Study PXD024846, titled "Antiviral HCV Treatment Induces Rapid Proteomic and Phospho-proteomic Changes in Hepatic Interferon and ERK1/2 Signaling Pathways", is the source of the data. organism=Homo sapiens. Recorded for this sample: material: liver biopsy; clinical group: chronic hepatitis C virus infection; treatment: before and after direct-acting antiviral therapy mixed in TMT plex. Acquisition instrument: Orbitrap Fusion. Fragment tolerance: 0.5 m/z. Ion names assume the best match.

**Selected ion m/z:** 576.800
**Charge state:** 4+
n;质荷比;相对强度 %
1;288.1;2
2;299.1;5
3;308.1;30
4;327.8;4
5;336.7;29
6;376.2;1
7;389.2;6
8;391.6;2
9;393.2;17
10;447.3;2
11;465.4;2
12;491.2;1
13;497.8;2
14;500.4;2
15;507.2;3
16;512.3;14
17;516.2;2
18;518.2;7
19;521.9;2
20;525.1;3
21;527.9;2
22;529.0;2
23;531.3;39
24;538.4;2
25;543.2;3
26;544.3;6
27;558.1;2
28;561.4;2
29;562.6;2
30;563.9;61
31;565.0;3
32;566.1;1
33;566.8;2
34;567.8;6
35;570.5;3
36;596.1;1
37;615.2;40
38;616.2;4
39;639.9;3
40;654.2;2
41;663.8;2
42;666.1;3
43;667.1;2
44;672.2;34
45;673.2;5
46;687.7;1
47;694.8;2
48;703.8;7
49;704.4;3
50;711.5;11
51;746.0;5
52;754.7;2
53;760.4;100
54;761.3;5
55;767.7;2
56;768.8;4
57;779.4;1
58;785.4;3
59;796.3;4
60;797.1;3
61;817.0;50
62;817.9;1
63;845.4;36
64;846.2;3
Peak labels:
- 288.1: y2
- 389.2: y3
- 518.2: y4
- 615.2: y5
- 308.1: y5++
- 672.2: y6
- 336.7: y6++
- 785.4: y7
- 393.2: y7++
- 703.8: b11++
- 760.4: b12++
- 817.0: b13++
- 845.4: b14++
- 711.5: b12-H3PO4++
- 616.2: y5 iso1
- 673.2: y6 iso1
Peptide: [+229.1629]-QVS[+79.9663]ASELHTSGILGPETLR, moderate, 70%; or [+229.1629]-QVSAS[+79.9663]ELHTSGILGPETLR, very low, 20%; or [+229.1629]-QVSASELHTS[+79.9663]GILGPETLR, very low, 5%
Source protein: Epiplakin (EPPK1, P58107); Species: Homo sapiens